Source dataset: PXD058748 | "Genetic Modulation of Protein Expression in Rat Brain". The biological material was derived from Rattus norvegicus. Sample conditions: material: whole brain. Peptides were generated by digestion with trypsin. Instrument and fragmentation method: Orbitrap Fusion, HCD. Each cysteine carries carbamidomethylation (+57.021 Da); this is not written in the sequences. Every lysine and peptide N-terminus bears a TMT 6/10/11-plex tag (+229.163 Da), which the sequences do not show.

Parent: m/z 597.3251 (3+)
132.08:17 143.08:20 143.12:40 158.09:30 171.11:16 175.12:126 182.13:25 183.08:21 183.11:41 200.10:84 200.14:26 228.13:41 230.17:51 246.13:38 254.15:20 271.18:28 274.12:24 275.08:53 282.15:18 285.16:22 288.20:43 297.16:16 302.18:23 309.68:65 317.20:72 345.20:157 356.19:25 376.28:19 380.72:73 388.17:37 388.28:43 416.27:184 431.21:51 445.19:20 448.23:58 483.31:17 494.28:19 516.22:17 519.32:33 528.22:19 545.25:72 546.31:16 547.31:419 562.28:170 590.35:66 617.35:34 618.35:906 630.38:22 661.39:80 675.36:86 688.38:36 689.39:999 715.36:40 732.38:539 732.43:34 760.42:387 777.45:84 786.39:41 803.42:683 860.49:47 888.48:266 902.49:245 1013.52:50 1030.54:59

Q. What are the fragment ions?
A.
175.12	y1
288.20	y2
448.23	y3
562.28	y4
675.36	y5
732.38	y6
803.42	y7
902.49	y8
1030.54	y9
317.20	b1
416.27	b2
547.31	b3
618.35	b4
689.39	b5
760.42	b6
888.48	b7
158.09	y1-NH3
271.18	y2-NH3
431.21	y3-NH3
545.25	y4-NH3
715.36	y6-NH3
786.39	y7-NH3
1013.52	y9-NH3
388.28	a2
519.32	a3
590.35	a4
661.39	a5
732.43	a6
860.49	a7
143.08	AA internal
143.12	VA-CO internal
171.11	VA internal
200.10	AQ internal
200.14	QV-CO internal
228.13	QV internal
246.13	CL-CO internal
274.12	CL internal
275.08	NC internal
285.16	GLN internal
356.19	QVAG internal
388.17	LNC internal
445.19	GLNC internal
230.17	intact tag

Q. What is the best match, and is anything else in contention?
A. SVMAAAQVAGLNCLR
Confidence: confident, 99%